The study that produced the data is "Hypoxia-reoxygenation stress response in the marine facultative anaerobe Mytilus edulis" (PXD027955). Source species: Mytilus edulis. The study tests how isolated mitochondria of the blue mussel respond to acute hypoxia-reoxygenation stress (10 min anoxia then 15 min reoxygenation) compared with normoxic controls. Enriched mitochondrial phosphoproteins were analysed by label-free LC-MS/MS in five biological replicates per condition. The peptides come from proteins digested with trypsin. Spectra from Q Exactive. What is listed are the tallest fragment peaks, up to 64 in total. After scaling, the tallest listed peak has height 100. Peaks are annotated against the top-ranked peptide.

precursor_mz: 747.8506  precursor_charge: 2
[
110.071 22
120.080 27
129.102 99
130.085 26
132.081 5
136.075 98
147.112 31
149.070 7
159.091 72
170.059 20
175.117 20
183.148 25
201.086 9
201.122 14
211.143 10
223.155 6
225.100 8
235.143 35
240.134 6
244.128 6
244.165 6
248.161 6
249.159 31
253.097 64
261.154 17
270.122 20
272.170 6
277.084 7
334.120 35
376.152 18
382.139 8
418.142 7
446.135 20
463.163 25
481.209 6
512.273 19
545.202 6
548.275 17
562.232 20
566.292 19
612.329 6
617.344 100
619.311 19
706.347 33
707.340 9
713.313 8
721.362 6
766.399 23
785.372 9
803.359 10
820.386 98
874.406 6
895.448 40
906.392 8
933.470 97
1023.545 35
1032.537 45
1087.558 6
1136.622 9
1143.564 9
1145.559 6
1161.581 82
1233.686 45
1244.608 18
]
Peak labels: y1 (175.117) | y5 (548.275) | y6 (619.311) | y7 (706.347) | y8 (820.386) | y9 (933.470) | y10 (1032.537) | y11 (1161.581) | b2 (334.120) | b3 (463.163) | b4 (562.232) | y8-NH3 (803.359) | y11-H2O (1143.564) | y12-CH4SO (1244.608) | b2-CH4SO (270.122) | internal M(+15.99)EV (376.152) | W immonium (159.091)
Top hit: WM(+15.99)EVINSATNSAR (firm)
Elemental formula: C62H99N19O22S
Monoisotopic mass: 1493.6933 Da
Precursor mass error: -4.4 ppm
Share of listed intensity explained: 39%
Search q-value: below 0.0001
Precursor neutral mass: 1493.687 Da
Residues whose order the peaks leave open: W1-M2, T9-A12
Apparently also in the isolation window: YVPLKESISGFQK, 2+, precursor 748.41. Ions: y1 (147.112) | y5 (566.292) | y8 (895.448) | y9 (1023.545) | y10 (1136.622)